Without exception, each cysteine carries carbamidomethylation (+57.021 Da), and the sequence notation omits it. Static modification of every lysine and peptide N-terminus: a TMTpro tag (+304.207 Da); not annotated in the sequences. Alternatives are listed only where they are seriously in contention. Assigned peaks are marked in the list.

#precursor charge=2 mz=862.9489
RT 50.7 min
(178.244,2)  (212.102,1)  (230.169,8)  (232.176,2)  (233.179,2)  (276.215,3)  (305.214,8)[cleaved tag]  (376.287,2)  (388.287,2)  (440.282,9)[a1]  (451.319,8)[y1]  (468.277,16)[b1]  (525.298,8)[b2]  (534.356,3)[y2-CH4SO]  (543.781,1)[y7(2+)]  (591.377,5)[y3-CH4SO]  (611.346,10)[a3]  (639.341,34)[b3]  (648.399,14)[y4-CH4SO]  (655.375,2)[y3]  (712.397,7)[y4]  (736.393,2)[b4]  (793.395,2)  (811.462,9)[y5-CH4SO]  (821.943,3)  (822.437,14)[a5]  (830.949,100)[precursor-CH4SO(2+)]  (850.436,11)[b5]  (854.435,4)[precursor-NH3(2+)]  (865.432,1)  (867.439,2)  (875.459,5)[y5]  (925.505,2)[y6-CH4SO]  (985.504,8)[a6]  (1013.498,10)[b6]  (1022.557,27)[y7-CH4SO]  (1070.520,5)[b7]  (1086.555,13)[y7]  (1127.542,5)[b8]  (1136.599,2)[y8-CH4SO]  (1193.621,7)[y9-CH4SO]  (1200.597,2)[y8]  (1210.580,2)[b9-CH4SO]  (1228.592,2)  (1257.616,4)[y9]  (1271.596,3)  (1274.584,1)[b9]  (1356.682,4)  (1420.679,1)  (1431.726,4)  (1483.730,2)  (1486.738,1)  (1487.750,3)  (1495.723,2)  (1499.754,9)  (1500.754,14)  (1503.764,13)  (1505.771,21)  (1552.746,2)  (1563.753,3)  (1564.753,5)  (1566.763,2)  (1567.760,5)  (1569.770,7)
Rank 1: YGNPNYGGM[Oxidation]K 0.99
Modifications: oxidation on M9
Elemental formula: C64[13C]14H119N15[15N]4O22S
Mass error: -0.9 ppm
Cleavages seen: 9 of 9
Protein match: Nuclear cap-binding protein subunit 3 (NCBP3, Q53F19)
Protein positions: 283-292
Measured neutral mass: 1723.883 Da
Stretches of unproven order: none

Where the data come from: Organism of origin: Homo sapiens. Experimental condition: strain: GSC456; material: glioblastoma stem cells; health: glioblastoma; fraction: 04. Proteins were proteolysed with trypsin. Acquired on Orbitrap Fusion Lumos with HCD.